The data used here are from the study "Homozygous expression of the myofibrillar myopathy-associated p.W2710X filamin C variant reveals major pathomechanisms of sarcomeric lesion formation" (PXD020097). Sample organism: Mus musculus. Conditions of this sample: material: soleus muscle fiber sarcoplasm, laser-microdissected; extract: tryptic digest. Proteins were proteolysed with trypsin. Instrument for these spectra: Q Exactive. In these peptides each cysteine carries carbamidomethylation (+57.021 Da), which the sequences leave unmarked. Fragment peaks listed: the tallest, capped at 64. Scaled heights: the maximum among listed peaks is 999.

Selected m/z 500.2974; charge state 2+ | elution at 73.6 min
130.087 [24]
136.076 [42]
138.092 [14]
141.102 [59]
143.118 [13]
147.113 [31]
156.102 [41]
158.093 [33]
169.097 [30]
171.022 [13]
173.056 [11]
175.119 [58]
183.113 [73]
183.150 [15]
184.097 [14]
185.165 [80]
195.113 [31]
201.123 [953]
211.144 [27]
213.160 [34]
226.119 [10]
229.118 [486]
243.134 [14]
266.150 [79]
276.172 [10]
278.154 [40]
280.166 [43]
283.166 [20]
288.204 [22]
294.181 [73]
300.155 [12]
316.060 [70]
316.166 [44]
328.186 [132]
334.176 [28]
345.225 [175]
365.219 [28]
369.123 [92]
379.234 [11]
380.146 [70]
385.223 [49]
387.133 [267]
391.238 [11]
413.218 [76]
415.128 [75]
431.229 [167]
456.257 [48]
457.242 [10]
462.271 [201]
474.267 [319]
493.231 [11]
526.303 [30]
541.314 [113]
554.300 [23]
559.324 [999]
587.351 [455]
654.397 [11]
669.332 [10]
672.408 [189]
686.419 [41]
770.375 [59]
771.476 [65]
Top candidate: DLVIPPAFK - high
PTMs: none | Chemical formula: C49H78N10O12 | Theoretical neutral mass: 998.5801 Da | Error: +0.2 ppm | Bond coverage: 7 of 8 | Protein: Titin (Ttn, A2ASS6) | Observed mass: 998.580 Da
Peak annotations: y1-NH3 130.087; internal PA-CO 141.102; y1 147.113; internal PA 169.097; internal IP-CO 183.150; internal LV-CO 185.165; internal PP 195.113; a2 201.123; internal IP 211.144; internal LV 213.160; b2 229.118; internal PPA 266.150; y2-H2O 276.172; y5++ 280.166; y2 294.181; internal PAF 316.166; b3 328.186; y3 365.219; internal IPPA 379.234; internal PPAF 413.218; y4 462.271; y5 559.324; y6 672.408; y7 771.476